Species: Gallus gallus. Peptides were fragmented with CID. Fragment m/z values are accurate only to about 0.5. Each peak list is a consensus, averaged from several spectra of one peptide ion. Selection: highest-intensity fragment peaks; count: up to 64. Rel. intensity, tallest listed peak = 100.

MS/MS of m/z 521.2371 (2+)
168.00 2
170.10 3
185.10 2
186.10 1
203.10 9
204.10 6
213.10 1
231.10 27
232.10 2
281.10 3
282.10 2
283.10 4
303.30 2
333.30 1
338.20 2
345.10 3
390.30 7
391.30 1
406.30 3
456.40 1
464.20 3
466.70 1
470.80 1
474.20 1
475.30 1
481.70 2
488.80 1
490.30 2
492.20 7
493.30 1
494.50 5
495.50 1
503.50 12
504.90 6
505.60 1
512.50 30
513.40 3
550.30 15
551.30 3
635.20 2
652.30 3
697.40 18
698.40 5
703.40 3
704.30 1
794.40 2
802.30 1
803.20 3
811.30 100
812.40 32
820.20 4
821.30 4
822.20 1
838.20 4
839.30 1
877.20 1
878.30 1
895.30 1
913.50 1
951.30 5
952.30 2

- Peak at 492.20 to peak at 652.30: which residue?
  gap=160.10; residue=cysteine (C) with carbamidomethylation; residue mass=160.03

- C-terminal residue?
  Lysine, K.

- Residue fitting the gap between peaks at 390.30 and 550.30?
  They sit 160.00 apart, and that matches cysteine (C) with carbamidomethylation (residue mass 160.03).

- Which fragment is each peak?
  390.30 -> y4 | 550.30 -> y5 +C(cam) | 697.40 -> y6 +F | 811.30 -> y7 +N | 406.30 -> y7++ | 231.10 -> b2 +TE | 345.10 -> b3 +N | 492.20 -> b4 +F | 652.30 -> b5 +C(cam) | 838.20 -> b7 +SV | 820.20 -> b7-H2O | 821.30 -> b7-NH3 | 203.10 -> a2 | 464.20 -> a4 | 512.50 -> parent-H2O++ | 391.30 -> y4 13C | 493.30 -> b4 13C | 551.30 -> y5 13C | 698.40 -> y6 13C | 812.40 -> y7 13C | 822.20 -> b7-NH3 13C | 839.30 -> b7 13C

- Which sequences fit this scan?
  1. TENFC(cam)SVGK | 99%